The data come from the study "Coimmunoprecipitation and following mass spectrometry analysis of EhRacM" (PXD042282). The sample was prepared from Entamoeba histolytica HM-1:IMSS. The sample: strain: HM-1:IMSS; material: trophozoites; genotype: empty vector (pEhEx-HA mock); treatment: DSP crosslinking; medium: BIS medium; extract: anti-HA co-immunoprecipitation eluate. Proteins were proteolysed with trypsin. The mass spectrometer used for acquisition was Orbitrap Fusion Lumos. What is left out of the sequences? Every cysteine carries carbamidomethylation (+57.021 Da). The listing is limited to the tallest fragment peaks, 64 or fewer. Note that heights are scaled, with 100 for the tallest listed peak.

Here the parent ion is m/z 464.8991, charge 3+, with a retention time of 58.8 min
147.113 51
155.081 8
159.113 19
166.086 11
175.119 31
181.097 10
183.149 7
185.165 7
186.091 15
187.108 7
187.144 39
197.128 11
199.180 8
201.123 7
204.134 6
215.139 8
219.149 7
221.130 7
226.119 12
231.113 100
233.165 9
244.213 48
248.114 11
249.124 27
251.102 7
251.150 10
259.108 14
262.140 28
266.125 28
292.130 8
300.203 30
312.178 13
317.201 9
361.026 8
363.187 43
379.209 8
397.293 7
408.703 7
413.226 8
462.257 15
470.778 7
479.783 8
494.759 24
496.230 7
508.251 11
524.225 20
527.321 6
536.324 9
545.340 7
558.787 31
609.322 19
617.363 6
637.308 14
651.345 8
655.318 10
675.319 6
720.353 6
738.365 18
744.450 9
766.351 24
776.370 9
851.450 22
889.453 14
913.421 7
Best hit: EFGAHLEFVTDK (prob. 99%)
Modifications: none; Chemical formula: C64H93N15O20; Bonds covered: 9 of 11; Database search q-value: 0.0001; Species: Entamoeba histolytica; Observed mass: 1391.675 Da; Residues whose order the peaks leave open: E1-F2, G3-A4
Annotated peaks: y1 147.11 | a2 249.12 | b2-H2O 259.11 | y2 262.14 | internal GAH 266.13 | y3 363.19 | internal GAHL 379.21 | y4 462.26 | y8²⁺ 494.76 | b5-H2O 524.23 | y10²⁺ 558.79 | y5 609.32 | b6-H2O 637.31 | b6 655.32 | y6-H2O 720.35 | y6 738.37 | b7-H2O 766.35 | y7 851.45 | b8-H2O 913.42
Another precursor seems to contribute: TIYQLTFDTHR (3+, m/z 465.57): y1 175.12 | b2 215.14 | y2 312.18 | y3 413.23 | y5 675.32 | y6 776.37 | y7 889.45